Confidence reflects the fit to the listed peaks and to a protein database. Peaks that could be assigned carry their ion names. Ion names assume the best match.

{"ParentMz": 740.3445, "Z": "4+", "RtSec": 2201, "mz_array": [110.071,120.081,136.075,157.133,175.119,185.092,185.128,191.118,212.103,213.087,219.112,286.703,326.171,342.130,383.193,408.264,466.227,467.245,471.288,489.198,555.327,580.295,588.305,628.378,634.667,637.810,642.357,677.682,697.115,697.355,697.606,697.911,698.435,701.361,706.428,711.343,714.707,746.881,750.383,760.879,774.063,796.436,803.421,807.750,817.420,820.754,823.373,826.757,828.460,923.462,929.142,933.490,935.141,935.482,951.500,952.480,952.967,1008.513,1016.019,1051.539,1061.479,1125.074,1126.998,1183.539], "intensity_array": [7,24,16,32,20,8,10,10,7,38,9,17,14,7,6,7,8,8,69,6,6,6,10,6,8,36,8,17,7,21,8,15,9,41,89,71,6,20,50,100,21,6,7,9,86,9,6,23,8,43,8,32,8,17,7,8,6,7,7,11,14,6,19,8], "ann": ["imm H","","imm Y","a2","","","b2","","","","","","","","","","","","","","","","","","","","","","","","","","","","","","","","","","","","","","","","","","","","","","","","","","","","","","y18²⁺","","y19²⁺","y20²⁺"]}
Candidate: AISGYTLMCDYSERANQLEHGGQWTK, 0.60
Neutral mass: 2957.349 Da

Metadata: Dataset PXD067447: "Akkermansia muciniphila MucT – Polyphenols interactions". The specimen is from Akkermansia muciniphila ATCC BAA-835. Experimental condition: strain: MucT (ATCC BAA-835); material: cells; medium: basal medium; treatment: vehicle control; time: 21 h. The protease here was trypsin. Spectra were acquired by HCD fragmentation; the instrument was Orbitrap Exploris 480.